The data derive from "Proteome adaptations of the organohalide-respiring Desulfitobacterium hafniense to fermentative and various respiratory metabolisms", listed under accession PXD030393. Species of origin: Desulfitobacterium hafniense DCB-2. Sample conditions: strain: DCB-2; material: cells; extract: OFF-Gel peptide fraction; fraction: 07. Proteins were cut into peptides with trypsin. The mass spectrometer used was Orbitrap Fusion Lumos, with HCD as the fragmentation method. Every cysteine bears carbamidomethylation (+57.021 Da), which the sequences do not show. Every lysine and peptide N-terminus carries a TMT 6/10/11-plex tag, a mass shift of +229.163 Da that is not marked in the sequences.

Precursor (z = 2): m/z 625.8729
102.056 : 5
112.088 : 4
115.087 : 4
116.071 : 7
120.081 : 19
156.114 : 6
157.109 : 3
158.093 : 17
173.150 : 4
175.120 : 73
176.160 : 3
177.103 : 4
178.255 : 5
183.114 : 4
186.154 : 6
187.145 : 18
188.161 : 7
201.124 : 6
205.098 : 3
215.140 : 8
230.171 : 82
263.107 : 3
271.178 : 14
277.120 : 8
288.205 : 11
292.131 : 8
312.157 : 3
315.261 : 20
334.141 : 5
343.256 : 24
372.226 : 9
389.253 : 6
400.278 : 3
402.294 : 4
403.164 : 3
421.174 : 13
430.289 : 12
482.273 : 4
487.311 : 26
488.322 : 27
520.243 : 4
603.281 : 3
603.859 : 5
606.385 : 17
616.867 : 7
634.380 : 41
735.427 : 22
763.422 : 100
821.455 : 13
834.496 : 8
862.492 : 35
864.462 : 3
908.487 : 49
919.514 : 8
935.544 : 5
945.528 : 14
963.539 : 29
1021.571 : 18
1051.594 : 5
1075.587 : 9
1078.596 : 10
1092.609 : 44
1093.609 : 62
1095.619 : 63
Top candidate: LSGFEVTLR - confident
Formula: C54[13C]4H96N13[15N]O16 | Monoisotopic mass: 1249.7233 Da | Mass error: +6.3 ppm | Bonds covered: 8 of 8 | Taxon: Desulfitobacterium hafniense | Order taken from the database: none
Fragment assignments: 175.120 -> y1 | 288.205 -> y2 | 389.253 -> y3 | 488.322 -> y4 | 821.455 -> y7 | 908.487 -> y8 | 343.256 -> b1 | 430.289 -> b2 | 487.311 -> b3 | 634.380 -> b4 | 763.422 -> b5 | 862.492 -> b6 | 963.539 -> b7 | 157.109 -> y1-H2O | 158.093 -> y1-NH3 | 271.178 -> y2-NH3 | 372.226 -> y3-NH3 | 945.528 -> b7-H2O | 315.261 -> a1 | 402.294 -> a2 | 606.385 -> a4 | 735.427 -> a5 | 834.496 -> a6 | 935.544 -> a7 | 616.867 -> parent-H2O(2+) | 177.103 -> internal-GF-CO | 183.114 -> internal-VT-H2O | 187.145 -> internal-TL-CO | 201.124 -> internal-VT | 205.098 -> internal-GF | 215.140 -> internal-TL | 277.120 -> internal-FE | 292.131 -> internal-SGF | 334.141 -> internal-GFE | 421.174 -> internal-SGFE | 102.056 -> Imm-E | 112.088 -> Imm-R-NH3 | 120.081 -> Imm-F | 230.171 -> cleaved tag